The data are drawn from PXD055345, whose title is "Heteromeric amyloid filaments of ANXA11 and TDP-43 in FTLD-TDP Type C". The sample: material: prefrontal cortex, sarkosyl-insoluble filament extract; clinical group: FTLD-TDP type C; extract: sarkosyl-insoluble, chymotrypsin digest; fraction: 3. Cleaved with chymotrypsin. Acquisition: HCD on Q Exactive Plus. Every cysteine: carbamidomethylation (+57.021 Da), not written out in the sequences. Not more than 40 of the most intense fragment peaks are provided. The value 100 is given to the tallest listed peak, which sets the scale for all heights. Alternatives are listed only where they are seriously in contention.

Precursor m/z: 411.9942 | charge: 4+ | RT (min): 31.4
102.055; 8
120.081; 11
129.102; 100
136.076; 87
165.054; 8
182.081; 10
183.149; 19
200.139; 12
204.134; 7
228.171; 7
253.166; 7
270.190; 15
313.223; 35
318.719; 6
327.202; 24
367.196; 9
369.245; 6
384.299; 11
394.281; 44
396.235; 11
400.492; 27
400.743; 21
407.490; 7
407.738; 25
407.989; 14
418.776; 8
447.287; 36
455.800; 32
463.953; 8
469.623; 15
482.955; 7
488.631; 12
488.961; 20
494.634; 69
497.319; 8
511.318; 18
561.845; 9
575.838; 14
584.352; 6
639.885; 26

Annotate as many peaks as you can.
182.081 (y1); 367.196 (y3); 270.190 (b2); 318.719 (b5++); 369.245 (b6++); 418.776 (b7++); 447.287 (b8++); 511.318 (b9++); 575.838 (b10++); 639.885 (b11++); 469.623 (b12+++); 488.631 (b13+++); 253.166 (b2-NH3); 407.490 (prec-H2O++++); 407.738 (prec-NH3++++); 102.055 (immonium E); 136.076 (immonium Y); 407.989 (prec-NH3++++ iso1); 488.961 (b13+++ iso1)

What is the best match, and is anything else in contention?
IRIPRTVGQEKKGY
Confidence: confident, 99%